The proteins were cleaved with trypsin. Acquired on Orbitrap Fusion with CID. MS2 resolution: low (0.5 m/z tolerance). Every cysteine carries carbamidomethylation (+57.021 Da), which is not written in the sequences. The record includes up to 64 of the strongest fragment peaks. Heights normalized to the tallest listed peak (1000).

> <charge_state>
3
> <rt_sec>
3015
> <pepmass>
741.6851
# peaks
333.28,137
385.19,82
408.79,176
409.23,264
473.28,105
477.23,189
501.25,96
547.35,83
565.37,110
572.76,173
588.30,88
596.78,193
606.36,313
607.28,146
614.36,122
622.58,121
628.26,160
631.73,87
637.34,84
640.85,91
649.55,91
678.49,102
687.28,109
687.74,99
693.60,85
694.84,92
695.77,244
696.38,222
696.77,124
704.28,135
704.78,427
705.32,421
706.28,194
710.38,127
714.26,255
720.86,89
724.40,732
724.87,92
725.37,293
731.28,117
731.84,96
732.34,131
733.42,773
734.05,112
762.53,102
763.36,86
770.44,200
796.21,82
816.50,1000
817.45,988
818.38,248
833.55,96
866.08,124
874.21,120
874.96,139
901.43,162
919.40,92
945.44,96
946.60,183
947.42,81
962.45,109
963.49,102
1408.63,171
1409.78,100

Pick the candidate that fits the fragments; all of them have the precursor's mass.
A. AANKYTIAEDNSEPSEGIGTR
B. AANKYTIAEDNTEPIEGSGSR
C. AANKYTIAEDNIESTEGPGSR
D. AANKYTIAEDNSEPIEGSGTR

AANKYTIAEDNSEPIEGSGTR, labeled D.

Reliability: 99%
What each peak is: y3 = 333.28, y5 = 477.23, y6 = 606.36, y8 = 816.50, y9 = 945.44, y14 2+ = 731.28, b4 = 385.19, b6 = 649.55, b7 = 762.53, b8 = 833.55, b9 = 962.45, b11 2+ = 596.78, b13 2+ = 704.78, b16 2+ = 874.21, y6 13C = 607.28